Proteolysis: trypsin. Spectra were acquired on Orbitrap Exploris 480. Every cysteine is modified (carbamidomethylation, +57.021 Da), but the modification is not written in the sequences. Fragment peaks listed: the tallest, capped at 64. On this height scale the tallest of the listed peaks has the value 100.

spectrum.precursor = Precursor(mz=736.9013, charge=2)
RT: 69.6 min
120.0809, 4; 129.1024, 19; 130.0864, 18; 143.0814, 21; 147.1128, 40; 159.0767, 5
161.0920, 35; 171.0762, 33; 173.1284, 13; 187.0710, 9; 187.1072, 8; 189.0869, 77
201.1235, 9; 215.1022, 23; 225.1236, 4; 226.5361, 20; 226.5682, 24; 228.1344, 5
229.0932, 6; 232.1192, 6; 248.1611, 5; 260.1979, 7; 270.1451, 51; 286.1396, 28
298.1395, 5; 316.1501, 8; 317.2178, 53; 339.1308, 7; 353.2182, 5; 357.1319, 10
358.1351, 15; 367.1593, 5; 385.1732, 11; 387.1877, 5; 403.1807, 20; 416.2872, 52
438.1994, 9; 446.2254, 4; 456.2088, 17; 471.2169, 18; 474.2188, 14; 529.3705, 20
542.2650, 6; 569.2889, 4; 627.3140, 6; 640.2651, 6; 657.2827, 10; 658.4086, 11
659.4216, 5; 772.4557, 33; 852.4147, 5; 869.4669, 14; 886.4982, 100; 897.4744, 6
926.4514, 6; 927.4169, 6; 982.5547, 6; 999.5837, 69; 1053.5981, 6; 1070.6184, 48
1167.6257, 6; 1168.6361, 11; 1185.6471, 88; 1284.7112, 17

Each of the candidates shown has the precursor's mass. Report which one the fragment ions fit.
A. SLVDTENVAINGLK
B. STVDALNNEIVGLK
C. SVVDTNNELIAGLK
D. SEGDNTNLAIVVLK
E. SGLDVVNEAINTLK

Answer B: STVDALNNEIVGLK.

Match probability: 99%
Identified fragments: 129.10 -> y1-H2O, 130.09 -> y1-NH3, 147.11 -> y1, 159.08 -> internal-DA-CO, 161.09 -> a2, 171.08 -> b2-H2O, 173.13 -> internal-TV-CO, 187.07 -> internal-DA, 187.11 -> internal-VD-CO, 189.09 -> b2, 201.12 -> internal-TV, 215.10 -> internal-VD, 228.13 -> internal-LN, 229.09 -> internal-NN, 260.20 -> y2, 270.15 -> b3-H2O, 286.14 -> internal-VDA, 298.14 -> internal-TVD-H2O, 316.15 -> internal-TVD, 317.22 -> y3, 358.14 -> internal-NNE, 385.17 -> b4-H2O, 387.19 -> internal-TVDA, 403.18 -> b4, 416.29 -> y4, 446.23 -> a5, 456.21 -> b5-H2O, 471.22 -> internal-LNNE, 474.22 -> b5, 529.37 -> y5, 569.29 -> b6-H2O, 658.41 -> y6, 772.46 -> y7, 869.47 -> y8-NH3, 886.50 -> y8, 982.55 -> y9-NH3, 999.58 -> y9, 1053.60 -> y10-NH3, 1070.62 -> y10, 1167.63 -> y11-H2O, 1185.65 -> y11, 1284.71 -> y12